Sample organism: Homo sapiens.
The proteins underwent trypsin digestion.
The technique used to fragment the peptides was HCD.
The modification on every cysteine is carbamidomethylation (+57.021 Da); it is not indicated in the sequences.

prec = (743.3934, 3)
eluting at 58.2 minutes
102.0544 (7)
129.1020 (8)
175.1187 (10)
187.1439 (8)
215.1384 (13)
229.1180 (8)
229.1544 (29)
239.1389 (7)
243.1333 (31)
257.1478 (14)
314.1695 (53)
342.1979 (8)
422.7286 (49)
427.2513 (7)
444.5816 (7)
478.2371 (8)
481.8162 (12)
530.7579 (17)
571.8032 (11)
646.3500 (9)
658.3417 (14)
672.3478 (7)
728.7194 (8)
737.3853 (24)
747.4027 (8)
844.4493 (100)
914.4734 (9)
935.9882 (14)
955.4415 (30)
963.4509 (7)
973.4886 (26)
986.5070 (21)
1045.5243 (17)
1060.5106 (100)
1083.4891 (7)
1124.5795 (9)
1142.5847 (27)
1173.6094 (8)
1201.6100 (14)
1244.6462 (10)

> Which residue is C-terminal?
R, arginine.

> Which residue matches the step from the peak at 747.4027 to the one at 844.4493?
Observed 97.0466, residue mass 97.0528, matched to proline (P).

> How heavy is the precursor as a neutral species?
Applying (m/z − 1.00728) × 3 yields 2227.158 Da.

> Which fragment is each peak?
102.0544 -> imm. E, 175.1187 -> y1, 187.1439 -> internal LT-CO, 215.1384 -> internal LT, 229.1180 -> internal ID, 229.1544 -> a2, 239.1389 -> b2-H2O, 243.1333 -> internal EI, 257.1478 -> b2, 422.7286 -> y7 2+, 478.2371 -> y8-H2O 2+, 571.8032 -> b10 2+, 646.3500 -> y5, 672.3478 -> b6, 737.3853 -> parent-H2O 3+, 747.4027 -> y6, 844.4493 -> y7, 914.4734 -> b8, 935.9882 -> y16 2+, 973.4886 -> y8, 986.5070 -> y17 2+, 1124.5795 -> b10-H2O, 1142.5847 -> b10, 1201.6100 -> y10

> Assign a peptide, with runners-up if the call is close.
[Acetyl]-TLTGKEIEIDIEPTDKVER
P(correct): 0.99
Next best: none found

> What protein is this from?
Ubiquitin-like protein NEDD8 (NEDD8, Q15843), residues 7 to 25.

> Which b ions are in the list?
b2, b6, b8 and b10.

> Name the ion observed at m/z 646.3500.
The peak at m/z 646.3500 is assigned to y5, which represents the last 5 residues (DKVER), charge 1+.